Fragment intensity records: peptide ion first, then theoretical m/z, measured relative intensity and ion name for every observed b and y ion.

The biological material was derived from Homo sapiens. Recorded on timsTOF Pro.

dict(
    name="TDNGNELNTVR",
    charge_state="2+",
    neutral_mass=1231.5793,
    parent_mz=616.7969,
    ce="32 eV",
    masses=[274.187,331.125,375.235,388.146,489.278,602.362,631.232,731.405,845.448,858.359,902.469,1016.512,1131.539],
    heights=[44,22,33,44,26,100,33,35,36,30,23,24,25],
    label=["y2","b3","y3","b4","y4","y5","b6","y6","y7","b8","y8","y9","y10"]
)

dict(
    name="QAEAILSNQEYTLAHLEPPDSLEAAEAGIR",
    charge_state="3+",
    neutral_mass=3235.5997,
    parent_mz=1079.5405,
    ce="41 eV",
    masses=[400.183,513.267,545.304,626.351,663.338,713.383,852.931,956.476,1016.537,1077.047,1141.569,1205.598,1211.100,1306.135,1325.670,1346.659,1362.677],
    heights=[84,37,59,38,100,79,73,62,73,54,31,68,84,59,52,14,47],
    label=["b4","b5","y5","b6","y13 2+","b7","y16 2+","b17 2+","y10","y20 2+","y21 2+","y22 2+","b22 2+","y24 2+","y13","b25 2+","y25 2+"]
)

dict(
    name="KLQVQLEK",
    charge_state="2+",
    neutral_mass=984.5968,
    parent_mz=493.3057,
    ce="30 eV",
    masses=[389.239,469.313,517.298,597.372,616.366,710.456,744.425,839.499,857.509],
    heights=[81,74,62,40,100,60,53,55,71],
    label=["y3","b4","y4","b5","y5","b6","y6","b7","y7"]
)

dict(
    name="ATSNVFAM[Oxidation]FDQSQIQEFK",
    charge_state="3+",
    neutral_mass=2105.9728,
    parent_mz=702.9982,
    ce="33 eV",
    masses=[374.167,423.224,473.235,551.282,620.304,664.366,691.341,708.827,744.345,792.425,817.880,838.376,879.457,1007.516,1100.472,1122.543,1228.530,1416.646],
    heights=[43,52,85,47,44,100,37,93,88,70,94,28,60,84,43,63,34,42],
    label=["b4","y3","b5","y4","b6","y5","b7","y11 2+","y12 2+","y6","y13 2+","b8","y7","y8","b10","y9","b11","y11"]
)